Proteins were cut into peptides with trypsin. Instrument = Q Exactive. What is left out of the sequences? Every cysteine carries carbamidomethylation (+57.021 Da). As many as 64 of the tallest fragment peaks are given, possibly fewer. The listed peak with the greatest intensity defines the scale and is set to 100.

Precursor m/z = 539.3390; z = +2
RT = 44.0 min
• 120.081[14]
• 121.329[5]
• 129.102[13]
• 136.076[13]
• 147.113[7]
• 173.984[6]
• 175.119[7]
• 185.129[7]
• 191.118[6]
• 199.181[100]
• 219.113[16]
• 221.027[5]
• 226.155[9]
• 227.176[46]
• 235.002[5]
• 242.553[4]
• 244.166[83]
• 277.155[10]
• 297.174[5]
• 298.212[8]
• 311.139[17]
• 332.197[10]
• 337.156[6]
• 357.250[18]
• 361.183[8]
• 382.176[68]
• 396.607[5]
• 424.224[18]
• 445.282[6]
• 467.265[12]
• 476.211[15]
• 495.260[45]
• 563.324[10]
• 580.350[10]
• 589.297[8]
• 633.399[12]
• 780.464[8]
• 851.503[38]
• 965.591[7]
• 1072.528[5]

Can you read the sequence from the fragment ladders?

The precursor's neutral mass is 1076.663 Da, given m/z 539.3390 and charge 2+.

Reading the y ions from the C-terminus, with water plus a proton (19.018) as the start:
y1 147.113: +128.095 = K
y2 244.166: +97.053 = P
y3 357.250: +113.084 = L/I
y5 633.399: +276.149 = possibly L/I + Y (order not shown)
y6 780.464: +147.065 = F
y7 851.503: +71.039 = A
Delta mass, final y ion to intact peptide (MH+): 226.17 = perhaps L/I + L/I

The b ladder begins at 1.007 (a proton) and is read from the N-terminus:
b2 227.176: +226.169 = perhaps L/I + L/I
b3 298.212: +71.036 = A
b4 445.282: +147.070 = F

So far the sequence reads (226.169 Da)AF(276.149 Da)LPK, with masses in place of the unread parts. Any L could be I.

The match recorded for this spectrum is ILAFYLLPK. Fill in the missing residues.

The gap of 226.169 is IL, calculated 226.168.
The gap of 276.149 is YL, calculated 276.147.
Its calculated mass is 1076.663 Da, and the precursor gives 1076.663.

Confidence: 0.99
Peak identities:
120.08,immonium F
129.10,y1-H2O
136.08,immonium Y
147.11,y1
185.13,internal-LA
191.12,internal-AF-CO
199.18,a2
219.11,internal-AF
226.16,y2-H2O
227.18,b2
244.17,y2
277.16,internal-YL
298.21,b3
311.14,internal-FY
332.20,internal-LAF
357.25,y3
382.18,internal-AFY
424.22,internal-FYL
445.28,b4
495.26,internal-LAFY
633.40,y5
780.46,y6
851.50,y7